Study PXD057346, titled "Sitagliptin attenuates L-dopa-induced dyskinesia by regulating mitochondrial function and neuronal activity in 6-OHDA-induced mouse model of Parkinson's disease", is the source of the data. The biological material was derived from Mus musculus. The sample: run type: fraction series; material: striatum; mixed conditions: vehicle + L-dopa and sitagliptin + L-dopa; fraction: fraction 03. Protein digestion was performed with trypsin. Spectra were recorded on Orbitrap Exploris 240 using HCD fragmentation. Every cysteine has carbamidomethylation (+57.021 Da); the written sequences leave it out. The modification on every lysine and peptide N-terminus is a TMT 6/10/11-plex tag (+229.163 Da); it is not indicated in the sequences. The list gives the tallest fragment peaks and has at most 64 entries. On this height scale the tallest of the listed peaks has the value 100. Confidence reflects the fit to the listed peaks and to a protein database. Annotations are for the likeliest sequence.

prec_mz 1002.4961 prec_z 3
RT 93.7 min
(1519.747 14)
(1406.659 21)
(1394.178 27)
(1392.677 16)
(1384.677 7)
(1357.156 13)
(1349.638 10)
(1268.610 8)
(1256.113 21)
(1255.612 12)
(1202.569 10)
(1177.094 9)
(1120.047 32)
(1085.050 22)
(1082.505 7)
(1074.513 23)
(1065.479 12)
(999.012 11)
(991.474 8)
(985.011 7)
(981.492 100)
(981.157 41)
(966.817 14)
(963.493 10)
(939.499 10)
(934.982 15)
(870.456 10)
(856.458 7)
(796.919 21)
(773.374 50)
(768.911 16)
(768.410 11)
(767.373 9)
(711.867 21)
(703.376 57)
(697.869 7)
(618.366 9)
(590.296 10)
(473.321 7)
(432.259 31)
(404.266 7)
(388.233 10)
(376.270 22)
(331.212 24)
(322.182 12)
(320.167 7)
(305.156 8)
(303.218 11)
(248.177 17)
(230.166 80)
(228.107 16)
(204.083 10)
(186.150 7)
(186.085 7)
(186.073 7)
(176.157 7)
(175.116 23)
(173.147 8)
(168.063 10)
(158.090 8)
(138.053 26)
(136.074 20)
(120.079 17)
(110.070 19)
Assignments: 175.116 (y1 +R), 322.182 (y2 +F), 767.373 (y6), 331.212 (b1 +T), 432.259 (b2 +T), 773.374 (b5 +PED), 1065.479 (b7 +YE), 711.867 (b8^2 +K), 768.410 (b9^2 +L), 796.919 (b10^2 +G), 870.456 (b11^2 +F), 1120.047 (b16^2), 158.090 (y1-NH3), 305.156 (y2-NH3), 590.296 (y5-CH4SO), 703.376 (y6-CH4SO), 1074.513 (y10-CH4SO), 1202.569 (y11-CH4SO), 1349.638 (y12-CH4SO), 1406.659 (y13-CH4SO), 1519.747 (y14-CH4SO), 303.218 (a1), 404.266 (a2), 981.157 (p-CH4SO^3), 991.474 (internal-PEDYEK), 120.079 (imm. F), 136.074 (imm. Y), 230.166 (intact tag), 768.911 (b9^2 iso1), 981.492 (p-CH4SO^3 iso1)
Best hit: TTPEDYEKLGFQGAQDLANM[Oxidation]FR
Estimated confidence: 0.99
Could also be: -
Mods: oxidation on M20
Calculated mass: 3004.5006 Da
Precursor mass error: -11.4 ppm
Bond coverage: 11 of 21
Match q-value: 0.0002
Taxon: Mus musculus